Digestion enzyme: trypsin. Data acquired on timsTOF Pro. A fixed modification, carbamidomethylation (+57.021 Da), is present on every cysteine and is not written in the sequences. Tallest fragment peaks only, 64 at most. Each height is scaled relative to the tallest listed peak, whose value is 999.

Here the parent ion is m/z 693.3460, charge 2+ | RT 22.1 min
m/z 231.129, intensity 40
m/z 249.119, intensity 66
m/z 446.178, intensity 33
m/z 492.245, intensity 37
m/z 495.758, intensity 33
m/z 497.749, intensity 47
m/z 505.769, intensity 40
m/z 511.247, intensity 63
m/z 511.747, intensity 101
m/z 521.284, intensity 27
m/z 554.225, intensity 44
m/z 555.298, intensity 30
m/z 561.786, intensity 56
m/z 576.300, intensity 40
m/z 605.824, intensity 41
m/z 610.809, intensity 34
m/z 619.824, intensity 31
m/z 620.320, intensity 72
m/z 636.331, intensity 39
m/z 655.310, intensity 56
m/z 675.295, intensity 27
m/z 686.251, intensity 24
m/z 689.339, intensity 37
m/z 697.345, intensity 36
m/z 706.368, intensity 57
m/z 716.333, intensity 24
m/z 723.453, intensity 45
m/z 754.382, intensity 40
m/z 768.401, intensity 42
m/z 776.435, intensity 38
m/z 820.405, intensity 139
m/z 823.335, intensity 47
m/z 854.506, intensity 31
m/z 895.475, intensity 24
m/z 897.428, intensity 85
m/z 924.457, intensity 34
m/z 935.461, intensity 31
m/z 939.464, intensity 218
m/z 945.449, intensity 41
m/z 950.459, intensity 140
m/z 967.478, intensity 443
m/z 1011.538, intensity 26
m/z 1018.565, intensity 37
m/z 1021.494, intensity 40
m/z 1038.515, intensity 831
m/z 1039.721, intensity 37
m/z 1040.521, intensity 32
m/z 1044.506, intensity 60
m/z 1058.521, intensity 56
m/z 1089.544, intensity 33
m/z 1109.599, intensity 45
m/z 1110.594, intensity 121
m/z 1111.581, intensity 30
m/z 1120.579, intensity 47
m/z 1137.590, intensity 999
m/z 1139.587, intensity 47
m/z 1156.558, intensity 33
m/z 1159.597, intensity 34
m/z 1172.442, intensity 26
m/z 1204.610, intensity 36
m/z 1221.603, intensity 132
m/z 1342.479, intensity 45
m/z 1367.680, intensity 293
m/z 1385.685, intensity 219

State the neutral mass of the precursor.
1384.677 Da, which is the difference m/z − 1.00728 multiplied by 2.

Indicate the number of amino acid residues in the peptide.
12 amino acid residues.

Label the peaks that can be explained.
mz,ion
945.449,y8
1058.521,y9 +L
636.331,y11++ +NV
706.368,b6
820.405,b7 +N
967.478,b8 +F
1038.515,b9 +A
1137.590,b10 +V
619.824,b11++ +T
1040.521,y9-H2O
1139.587,y10-H2O
689.339,b6-NH3
950.459,b8-NH3
1021.494,b9-NH3
511.247,b9-NH3++
1120.579,b10-NH3
1221.603,b11-NH3
610.809,b11-H2O++
1109.599,a10
1385.685,parent

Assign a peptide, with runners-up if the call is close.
{"NNVLHQNFAVTE": 0.99}

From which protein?
Uncharacterized protein (AM587_10008044, A0A0W8BV22), residues 503 to 514; the same sequence is also encoded elsewhere (other genes: 4).